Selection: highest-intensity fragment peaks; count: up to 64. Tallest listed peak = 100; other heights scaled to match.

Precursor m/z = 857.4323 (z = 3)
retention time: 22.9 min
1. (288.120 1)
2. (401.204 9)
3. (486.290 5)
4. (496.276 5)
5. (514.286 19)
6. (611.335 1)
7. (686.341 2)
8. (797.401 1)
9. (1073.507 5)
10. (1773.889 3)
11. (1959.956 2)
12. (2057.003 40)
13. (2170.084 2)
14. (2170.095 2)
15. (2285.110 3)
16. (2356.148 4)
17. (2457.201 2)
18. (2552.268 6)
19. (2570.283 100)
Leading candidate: LTADLPGEPLFETIPNFHNTTSR (90%)
Molecular formula: C115H176N30O37
Monoisotopic mass: 2569.2813 Da
Matched intensity: 95%
Protein's organism: Akkermansia muciniphila
Order not fixed by the main ion series: G7-E8, P9-I14, P15-R23
Peak annotations:
1. (288.120 1) [internal TAD]
2. (401.204 9) [b4]
3. (486.290 5) [a5]
4. (496.276 5) [b5-H2O]
5. (514.286 19) [b5]
6. (611.335 1) [b6]
7. (686.341 2) [n/a]
8. (797.401 1) [b8]
9. (1073.507 5) [y9]
10. (1773.889 3) [y15]
11. (1959.956 2) [y17]
12. (2057.003 40) [y18]
13. (2170.084 2) [n/a]
14. (2170.095 2) [y19]
15. (2285.110 3) [y20]
16. (2356.148 4) [y21]
17. (2457.201 2) [y22]
18. (2552.268 6) [n/a]
19. (2570.283 100) [p]

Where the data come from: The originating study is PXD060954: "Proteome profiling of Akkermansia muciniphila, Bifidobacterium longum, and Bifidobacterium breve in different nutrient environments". Organism: Akkermansia muciniphila ATCC BAA-835. Enzyme used for proteolysis: trypsin. MS instrument: timsTOF Pro.